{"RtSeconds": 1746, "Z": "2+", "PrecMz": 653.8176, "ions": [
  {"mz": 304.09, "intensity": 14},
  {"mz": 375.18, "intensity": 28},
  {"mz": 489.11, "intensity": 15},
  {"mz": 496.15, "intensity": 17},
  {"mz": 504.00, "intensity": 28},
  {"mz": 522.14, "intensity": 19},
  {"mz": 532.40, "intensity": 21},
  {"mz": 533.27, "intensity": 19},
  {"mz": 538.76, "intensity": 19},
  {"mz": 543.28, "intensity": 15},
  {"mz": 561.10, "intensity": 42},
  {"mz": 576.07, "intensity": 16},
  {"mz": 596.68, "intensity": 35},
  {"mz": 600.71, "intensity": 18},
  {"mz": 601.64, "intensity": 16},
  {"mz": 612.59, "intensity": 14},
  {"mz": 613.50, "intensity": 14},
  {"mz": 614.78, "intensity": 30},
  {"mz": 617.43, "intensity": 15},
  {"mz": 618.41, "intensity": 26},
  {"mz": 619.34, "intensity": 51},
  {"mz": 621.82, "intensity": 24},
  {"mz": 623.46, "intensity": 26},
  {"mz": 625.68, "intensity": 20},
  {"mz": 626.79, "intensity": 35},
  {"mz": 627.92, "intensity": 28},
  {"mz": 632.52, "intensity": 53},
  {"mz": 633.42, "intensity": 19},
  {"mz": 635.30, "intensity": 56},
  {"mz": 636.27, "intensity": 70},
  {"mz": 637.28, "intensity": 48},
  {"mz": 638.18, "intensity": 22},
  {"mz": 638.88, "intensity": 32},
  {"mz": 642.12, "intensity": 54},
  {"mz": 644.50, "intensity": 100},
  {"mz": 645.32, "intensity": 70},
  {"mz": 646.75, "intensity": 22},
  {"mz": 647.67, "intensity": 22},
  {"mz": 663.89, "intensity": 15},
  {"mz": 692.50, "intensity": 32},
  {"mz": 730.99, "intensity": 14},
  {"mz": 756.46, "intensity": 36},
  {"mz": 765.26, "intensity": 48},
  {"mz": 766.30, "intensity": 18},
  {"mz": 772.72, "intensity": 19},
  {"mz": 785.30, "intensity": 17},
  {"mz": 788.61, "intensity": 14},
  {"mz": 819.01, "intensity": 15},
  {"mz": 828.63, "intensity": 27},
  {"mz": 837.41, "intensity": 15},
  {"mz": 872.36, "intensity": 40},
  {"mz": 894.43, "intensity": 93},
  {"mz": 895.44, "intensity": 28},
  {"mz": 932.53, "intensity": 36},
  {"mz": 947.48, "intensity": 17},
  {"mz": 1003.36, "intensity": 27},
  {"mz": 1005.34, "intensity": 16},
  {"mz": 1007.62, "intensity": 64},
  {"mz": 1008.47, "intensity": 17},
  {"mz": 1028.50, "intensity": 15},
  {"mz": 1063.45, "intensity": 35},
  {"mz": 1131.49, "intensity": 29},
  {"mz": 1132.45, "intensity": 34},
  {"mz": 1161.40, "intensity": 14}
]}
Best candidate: ADIIEQDFAER, confident
PTMs: none
Elemental formula: C56H87N15O21
Calculated monoisotopic mass: 1305.6201 Da
Mass error: +0.4 ppm
Measured neutral mass: 1305.621 Da
Stretches of unproven order: none
Fragment matches:
304.09,y2
375.18,y3
522.14,y4
561.10,y9^2
618.41,y10^2
637.28,y5
638.18,y5+i
644.50,precursor-H2O^2
765.26,y6
766.30,y6+i
785.30,b7
894.43,y7
895.44,y7+i
932.53,b8
1003.36,b9
1007.62,y8
1008.47,y8+i
1132.45,b10

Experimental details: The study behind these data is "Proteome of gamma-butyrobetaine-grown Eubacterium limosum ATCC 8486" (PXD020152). Organism: Eubacterium limosum. Experimental condition: strain: ATCC 8486; genome: CP019962.1; material: cells; treatment: gamma-butyrobetaine as growth substrate; dose: 50 mM; medium: defined anaerobic low salt medium. Protein cleavage by trypsin. The experiment used Orbitrap Fusion as its mass spectrometer. The fragment scans are low resolution (about ±0.5 m/z).